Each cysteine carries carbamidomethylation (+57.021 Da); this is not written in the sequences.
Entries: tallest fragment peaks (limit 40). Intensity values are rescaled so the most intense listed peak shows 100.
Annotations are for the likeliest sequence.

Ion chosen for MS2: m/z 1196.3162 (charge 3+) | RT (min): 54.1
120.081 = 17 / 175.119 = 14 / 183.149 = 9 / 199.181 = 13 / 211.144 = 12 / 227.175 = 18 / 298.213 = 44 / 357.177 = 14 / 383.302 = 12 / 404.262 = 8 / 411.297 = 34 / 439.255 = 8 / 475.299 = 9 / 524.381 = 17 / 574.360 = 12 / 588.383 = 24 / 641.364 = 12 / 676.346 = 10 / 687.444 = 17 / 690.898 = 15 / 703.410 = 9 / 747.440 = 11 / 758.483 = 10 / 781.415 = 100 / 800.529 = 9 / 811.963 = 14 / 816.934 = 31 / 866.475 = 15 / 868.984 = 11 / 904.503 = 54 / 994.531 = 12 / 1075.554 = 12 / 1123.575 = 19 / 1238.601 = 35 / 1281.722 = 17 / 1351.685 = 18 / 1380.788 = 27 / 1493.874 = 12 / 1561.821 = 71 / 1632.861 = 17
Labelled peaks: y1 +R (175.119), y3 +TK (404.262), y4 +A (475.299), y5 +L (588.383), y6 +D (703.410), y7 +Y (866.475), y8 +Q (994.531), y9 +E (1123.575), y10 +D (1238.601), y11 +L (1351.685), y11 2+ (676.346), y13 +PL (1561.821), y13 2+ (781.415), y14 +A (1632.861), y14 2+ (816.934), b2 +LL (227.175), b3 +A (298.213), b4 +L (411.297), b5 +I (524.381), b6 +Y (687.444), b7 +L (800.529), b12 (1281.722), b12 2+ (641.364), b13 +V (1380.788), b13 2+ (690.898), b14 +L (1493.874), b14 2+ (747.440), b15 2+ +E (811.963), b16 2+ +N (868.984), b17 2+ +A (904.503), a2 (199.181), a4 (383.302), int(PL-CO) (183.149), int(PL) (211.144), int(LEN) (357.177), int(PLLD) (439.255), Imm-F (120.081)
Peptide: LLALIYLAHASDVLENAFAPLLDEQYDLATKR
P(correct): 99%
Modifications: none; Chemical formula: C165H260N40O49; Error: +5.2 ppm; Explained intensity: 96%; Bonds covered: 24 of 31; Source protein: Golgi phosphoprotein 3 (GOLPH3, Q9H4A6); Precursor neutral mass: 3585.927 Da; Order not fixed by the main ion series: A8-D12, P20-L21, T30-K31

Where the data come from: The sample is from Homo sapiens. Recorded for this sample: clinical group: histologically normal; time: fetal; material: ovary; extract: basic reversed-phase peptide fractionation; method: basic reversed-phase fractionation, LTQ Orbitrap Velos; fraction: 04. Protease: trypsin. Frag. method: HCD.